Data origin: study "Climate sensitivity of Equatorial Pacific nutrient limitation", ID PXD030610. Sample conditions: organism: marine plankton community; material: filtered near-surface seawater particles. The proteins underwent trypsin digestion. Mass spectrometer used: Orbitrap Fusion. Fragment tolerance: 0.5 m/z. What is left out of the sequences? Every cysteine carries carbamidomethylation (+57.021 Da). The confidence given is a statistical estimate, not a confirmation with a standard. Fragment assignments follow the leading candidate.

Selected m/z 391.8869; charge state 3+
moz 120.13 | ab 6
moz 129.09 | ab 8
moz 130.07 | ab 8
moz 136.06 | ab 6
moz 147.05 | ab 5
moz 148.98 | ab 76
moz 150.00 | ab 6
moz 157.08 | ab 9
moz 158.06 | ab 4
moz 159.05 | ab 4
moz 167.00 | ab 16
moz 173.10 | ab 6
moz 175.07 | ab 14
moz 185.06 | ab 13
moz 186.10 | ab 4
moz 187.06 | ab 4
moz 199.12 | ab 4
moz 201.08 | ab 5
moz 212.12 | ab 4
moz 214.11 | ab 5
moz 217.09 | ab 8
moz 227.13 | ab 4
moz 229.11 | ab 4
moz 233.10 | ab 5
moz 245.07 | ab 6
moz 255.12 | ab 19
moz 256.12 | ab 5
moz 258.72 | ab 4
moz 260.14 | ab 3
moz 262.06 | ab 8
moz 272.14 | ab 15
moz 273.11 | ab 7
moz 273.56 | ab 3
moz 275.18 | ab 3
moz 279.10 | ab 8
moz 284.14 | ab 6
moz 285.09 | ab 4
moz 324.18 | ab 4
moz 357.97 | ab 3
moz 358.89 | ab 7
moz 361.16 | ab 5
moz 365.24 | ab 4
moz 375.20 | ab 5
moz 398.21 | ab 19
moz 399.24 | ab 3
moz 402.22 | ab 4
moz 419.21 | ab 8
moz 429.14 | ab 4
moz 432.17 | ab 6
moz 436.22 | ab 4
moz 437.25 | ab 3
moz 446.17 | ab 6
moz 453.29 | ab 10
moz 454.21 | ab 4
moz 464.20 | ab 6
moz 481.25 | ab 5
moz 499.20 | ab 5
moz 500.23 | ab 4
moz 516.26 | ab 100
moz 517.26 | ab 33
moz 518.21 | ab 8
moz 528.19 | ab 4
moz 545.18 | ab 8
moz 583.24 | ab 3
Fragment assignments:
  175.07 y1 +R
  272.14 y2 +P
  419.21 y3 +F
  516.26 y4 +P
  185.06 b2 +LA
  284.14 b3 +V
  398.21 b4 +N
  545.18 b5 +M[Oxidation]
  255.12 y2-NH3
  167.00 b2-H2O
  157.08 a2 or y1-H2O
  120.13 imm. F
  399.24 b4 M+1
  517.26 y4 M+1
Hits:
1. LAVNM[Oxidation]IPFPR (prob. 99%)
Modifications: oxidation on M5
Elemental formula: C54H88N14O13S
Error: +1.1 ppm
Share of listed intensity explained: 45%
Cleavages seen: 8 of 9
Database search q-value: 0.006
Residues whose order the peaks leave open: L1-A2